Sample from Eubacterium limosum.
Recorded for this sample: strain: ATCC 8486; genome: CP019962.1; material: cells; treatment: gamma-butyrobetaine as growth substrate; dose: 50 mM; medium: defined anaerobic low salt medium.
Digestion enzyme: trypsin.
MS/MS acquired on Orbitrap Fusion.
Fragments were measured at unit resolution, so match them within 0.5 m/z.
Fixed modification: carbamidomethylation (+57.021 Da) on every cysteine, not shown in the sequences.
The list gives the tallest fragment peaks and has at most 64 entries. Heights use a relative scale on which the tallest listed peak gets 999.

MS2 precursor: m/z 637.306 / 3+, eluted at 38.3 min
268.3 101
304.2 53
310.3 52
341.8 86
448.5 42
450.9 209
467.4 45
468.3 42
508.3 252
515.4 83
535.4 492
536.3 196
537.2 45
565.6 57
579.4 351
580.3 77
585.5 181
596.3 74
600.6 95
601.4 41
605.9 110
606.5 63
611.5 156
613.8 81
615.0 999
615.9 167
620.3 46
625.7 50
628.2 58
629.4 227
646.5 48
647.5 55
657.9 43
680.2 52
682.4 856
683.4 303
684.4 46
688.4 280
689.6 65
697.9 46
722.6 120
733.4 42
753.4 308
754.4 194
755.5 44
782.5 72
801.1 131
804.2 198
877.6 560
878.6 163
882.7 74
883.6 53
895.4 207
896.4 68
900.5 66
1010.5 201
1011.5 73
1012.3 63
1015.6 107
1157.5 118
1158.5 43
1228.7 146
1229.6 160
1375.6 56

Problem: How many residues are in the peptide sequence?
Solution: 17 residues.

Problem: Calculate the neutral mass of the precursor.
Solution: 1908.896 Da, the result of (m/z minus 1.00728) times 3.

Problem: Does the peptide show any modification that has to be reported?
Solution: None.

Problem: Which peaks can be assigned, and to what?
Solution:
- 310.3: y2
- 535.4: y5
- 268.3: y5²⁺
- 682.4: y6
- 341.8: y6²⁺
- 753.4: y7
- 900.5: y8
- 450.9: y8²⁺
- 1015.6: y9
- 508.3: y9²⁺
- 600.6: y11²⁺
- 657.9: y12²⁺
- 722.6: y13²⁺
- 804.2: y14²⁺
- 877.6: y15²⁺
- 304.2: b3
- 467.4: b4
- 596.3: b5
- 782.5: b7
- 895.4: b8
- 1010.5: b9
- 1157.5: b10
- 579.4: b10²⁺
- 1228.7: b11
- 615.0: b11²⁺
- 1375.6: b12
- 688.4: b12²⁺
- 801.1: b15²⁺
- 882.7: b16²⁺
- 605.9: b11-H2O²⁺
- 536.3: y5 iso1
- 683.4: y6 iso1
- 754.4: y7 iso1
- 896.4: b8 iso1
- 1011.5: b9 iso1
- 1158.5: b10 iso1

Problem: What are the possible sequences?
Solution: GVFYEDAIDFAFPGAYK
ID confidence: 99%
Close rivals: nothing close

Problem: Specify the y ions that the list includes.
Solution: y2, y5, y6, y7, y8, y9, y11, y12, y13, y14 and y15.

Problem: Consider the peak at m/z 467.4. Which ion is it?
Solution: mz=467.4; ion=b4; description=the first 4 residues (GVFY), charge 1+

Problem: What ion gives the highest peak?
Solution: Assignment for m/z 615.0: b11²⁺, i.e. the first 11 residues (GVFYEDAIDFA), charge 2+.

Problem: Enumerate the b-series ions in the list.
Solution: b3, b4, b5, b7, b8, b9, b10, b11, b12, b15 and b16.